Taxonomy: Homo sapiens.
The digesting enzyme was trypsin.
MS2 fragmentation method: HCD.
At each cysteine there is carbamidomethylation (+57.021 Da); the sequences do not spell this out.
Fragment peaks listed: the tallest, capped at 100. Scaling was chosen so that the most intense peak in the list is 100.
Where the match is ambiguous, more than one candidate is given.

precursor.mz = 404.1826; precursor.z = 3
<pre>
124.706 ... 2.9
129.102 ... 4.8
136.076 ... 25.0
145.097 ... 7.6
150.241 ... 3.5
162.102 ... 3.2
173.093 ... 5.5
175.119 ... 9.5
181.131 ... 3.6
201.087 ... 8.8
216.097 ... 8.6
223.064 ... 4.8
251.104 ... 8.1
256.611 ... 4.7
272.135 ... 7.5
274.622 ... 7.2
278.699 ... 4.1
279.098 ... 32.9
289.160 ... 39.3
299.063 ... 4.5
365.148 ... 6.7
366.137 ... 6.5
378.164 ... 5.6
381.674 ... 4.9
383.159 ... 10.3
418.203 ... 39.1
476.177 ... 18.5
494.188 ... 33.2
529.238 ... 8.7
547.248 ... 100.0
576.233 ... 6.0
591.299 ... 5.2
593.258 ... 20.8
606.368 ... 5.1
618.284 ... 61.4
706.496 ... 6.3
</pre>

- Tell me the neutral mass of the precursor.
  1209.526 Da, which is the difference m/z − 1.00728 multiplied by 3.

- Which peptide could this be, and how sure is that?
  YDSQVAEENR
Confidence: 0.99

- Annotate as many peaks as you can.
  175.12: y1 +R | 289.16: y2 +N | 418.20: y3 +E | 547.25: y4 +E | 618.28: y5 +A | 279.10: b2 +YD | 494.19: b4 +SQ | 593.26: b5 +V | 272.14: y2-NH3 | 529.24: y4-H2O | 476.18: b4-H2O | 576.23: b5-NH3 | 251.10: a2 | 173.09: internal AE-CO | 201.09: internal AE | 216.10: internal SQ | 136.08: Y immonium

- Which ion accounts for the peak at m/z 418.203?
  The ion at m/z 418.203 is y3, corresponding to the last 3 residues (ENR), charge 1+.

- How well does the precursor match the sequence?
  Using the theoretical m/z of 404.1827, one obtains an error of -0.2 ppm.